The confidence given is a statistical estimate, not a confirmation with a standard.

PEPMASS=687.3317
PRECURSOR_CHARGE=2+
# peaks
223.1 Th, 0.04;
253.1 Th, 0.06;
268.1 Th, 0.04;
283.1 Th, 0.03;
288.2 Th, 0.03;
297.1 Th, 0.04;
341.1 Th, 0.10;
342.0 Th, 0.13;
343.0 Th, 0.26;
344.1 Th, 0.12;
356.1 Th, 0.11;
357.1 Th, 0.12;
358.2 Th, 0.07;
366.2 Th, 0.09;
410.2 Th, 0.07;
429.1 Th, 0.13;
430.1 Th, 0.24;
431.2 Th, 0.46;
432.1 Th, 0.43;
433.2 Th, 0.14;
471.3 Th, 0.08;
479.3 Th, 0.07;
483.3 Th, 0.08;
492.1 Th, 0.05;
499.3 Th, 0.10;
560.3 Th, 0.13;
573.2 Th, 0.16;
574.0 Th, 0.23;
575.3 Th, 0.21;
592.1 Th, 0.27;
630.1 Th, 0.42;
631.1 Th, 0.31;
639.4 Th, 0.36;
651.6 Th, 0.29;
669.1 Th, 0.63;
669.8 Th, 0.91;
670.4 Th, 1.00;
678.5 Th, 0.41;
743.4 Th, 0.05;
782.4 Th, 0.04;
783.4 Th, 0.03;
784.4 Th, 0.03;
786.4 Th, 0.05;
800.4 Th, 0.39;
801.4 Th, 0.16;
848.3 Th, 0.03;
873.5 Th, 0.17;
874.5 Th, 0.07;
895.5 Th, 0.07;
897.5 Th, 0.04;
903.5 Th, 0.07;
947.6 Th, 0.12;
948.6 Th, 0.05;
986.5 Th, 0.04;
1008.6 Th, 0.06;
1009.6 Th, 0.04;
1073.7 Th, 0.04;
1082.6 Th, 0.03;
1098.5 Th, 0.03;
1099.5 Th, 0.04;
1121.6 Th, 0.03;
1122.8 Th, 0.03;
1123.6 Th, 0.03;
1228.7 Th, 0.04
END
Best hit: DHLIIEPEEEK with a sodium ion in place of a proton (+21.982 Da) (unlocalised), probability 90%
Assigned peaks: 782.4 y6+, 895.5 y7+, 1008.6 y8+, 1121.6 y9+, 630.1 y10++, 253.1 b2+, 366.2 b3+, 479.3 b4+, 743.4 b6+, 1098.5 b9+, 678.5 precursor-H2O++, 1009.6 y8+ isotope

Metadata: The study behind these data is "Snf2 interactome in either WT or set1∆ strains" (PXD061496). Sampled organism(s): Saccharomyces cerevisiae. The sample: material: Snf2-GFP affinity purification; extract: GFP nanobody pull-down, in-gel trypsin digest. The protein sample was treated with trypsin for digestion. Source instrument: Orbitrap Fusion. Expect fragment mass errors of up to 0.5 m/z.